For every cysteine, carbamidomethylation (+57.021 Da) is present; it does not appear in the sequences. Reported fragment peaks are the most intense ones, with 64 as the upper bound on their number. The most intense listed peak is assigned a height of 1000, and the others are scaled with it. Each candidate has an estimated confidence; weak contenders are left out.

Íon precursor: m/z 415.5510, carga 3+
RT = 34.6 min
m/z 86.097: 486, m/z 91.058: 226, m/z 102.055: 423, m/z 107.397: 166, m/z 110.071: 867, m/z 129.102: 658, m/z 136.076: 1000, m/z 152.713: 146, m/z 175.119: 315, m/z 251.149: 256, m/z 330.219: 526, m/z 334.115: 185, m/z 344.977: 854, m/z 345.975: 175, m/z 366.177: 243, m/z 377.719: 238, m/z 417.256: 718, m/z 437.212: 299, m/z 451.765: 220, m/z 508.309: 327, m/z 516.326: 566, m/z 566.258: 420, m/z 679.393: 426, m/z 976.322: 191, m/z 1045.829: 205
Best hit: HLN(deam)AEYVNRK (prob. 99%)
PTMs: deamidation on N3; Precursor error: +0.2 ppm; Matched intensity: 63%; Cleavages seen: 6 of 9; Observed mass: 1243.631 Da; Order not fixed by the main ion series: H1-L2, N8-K10
Fragment annotation: 417.256 is y3; 516.326 is y4; 679.393 is y5; 251.149 is b2; 366.177 is b3; 437.212 is b4; 566.258 is b5; 129.102 is y1-18; 86.097 is imm. L/I; 102.055 is imm. E; 110.071 is imm. H; 136.076 is imm. Y

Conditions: Species listed for the study: Leishmania tarentolae and Trypanosoma cruzi cruzi. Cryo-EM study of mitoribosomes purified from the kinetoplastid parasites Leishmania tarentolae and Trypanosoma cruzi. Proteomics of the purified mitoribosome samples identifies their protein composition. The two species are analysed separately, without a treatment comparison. Protease used: trypsin. The peptides were measured on Q Exactive.